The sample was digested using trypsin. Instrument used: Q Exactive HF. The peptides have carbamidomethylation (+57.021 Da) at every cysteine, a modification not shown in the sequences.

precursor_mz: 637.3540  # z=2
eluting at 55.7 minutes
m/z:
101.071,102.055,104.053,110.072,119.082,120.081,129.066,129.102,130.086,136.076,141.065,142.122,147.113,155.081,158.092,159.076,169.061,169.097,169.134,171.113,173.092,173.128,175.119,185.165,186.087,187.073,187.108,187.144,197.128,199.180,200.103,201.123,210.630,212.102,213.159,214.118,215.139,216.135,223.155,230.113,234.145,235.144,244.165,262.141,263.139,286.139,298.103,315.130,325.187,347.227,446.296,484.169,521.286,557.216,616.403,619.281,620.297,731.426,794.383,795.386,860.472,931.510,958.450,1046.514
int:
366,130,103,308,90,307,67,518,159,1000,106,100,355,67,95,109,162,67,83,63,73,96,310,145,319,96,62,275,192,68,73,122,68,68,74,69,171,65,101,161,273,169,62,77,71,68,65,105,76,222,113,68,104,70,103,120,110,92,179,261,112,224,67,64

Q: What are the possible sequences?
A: ITQAEDGLVLSK
Match probability: 0.99
Other contenders: n/a

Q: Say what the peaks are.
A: 129.10 (y1-H2O) | 101.07 (imm Q) | 147.11 (y1) | 187.14 (a2) | 234.15 (y2) | 931.51 (y9) | 347.23 (y3) | 197.13 (b2-H2O) | 215.14 (b2) | 130.09 (y1-NH3) | 102.06 (imm E) | 446.30 (y4) | 860.47 (y8) | 521.29 (y10-H2O(2+)) | 616.40 (y6) | 731.43 (y7) | 325.19 (b3-H2O) | 286.14 (internal DGL) | 216.14 (y2-H2O)

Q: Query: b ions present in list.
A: b2.